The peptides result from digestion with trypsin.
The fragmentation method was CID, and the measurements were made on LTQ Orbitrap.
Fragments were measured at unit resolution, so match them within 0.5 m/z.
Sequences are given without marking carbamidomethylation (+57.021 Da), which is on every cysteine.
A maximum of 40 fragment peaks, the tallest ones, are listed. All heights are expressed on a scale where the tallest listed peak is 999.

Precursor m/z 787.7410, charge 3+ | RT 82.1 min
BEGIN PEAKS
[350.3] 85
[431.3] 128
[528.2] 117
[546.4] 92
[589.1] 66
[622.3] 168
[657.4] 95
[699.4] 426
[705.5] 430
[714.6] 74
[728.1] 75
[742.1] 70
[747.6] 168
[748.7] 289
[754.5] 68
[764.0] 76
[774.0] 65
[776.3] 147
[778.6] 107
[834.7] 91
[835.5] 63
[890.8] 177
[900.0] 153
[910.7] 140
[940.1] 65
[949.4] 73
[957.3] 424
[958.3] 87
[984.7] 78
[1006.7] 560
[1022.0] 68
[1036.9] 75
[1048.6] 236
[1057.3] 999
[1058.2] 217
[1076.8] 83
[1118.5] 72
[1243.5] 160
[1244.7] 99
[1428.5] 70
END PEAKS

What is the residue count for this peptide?
It contains 21 residues.

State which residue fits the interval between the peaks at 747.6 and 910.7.
Gap of 163.1 observed, consistent with residue mass 163.1 for tyrosine (Y).

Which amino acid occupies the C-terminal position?
K = lysine.

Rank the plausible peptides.
TFTVDELKAIADFYNSDVGKK
Reliability: secure

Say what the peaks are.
{"350.3": "b3", "431.3": "y4", "546.4": "y5", "622.3": "y11(2+)", "699.4": "y19-H2O(3+)", "705.5": "y19(3+)", "714.6": "y13(2+)", "747.6": "y7", "754.5": "y20(3+)", "778.6": "y14(2+) or a7", "890.8": "y16-H2O(2+)", "910.7": "y8", "957.3": "y17(2+)", "1006.7": "y18(2+)", "1057.3": "y19(2+)", "1118.5": "b10", "1243.5": "y11"}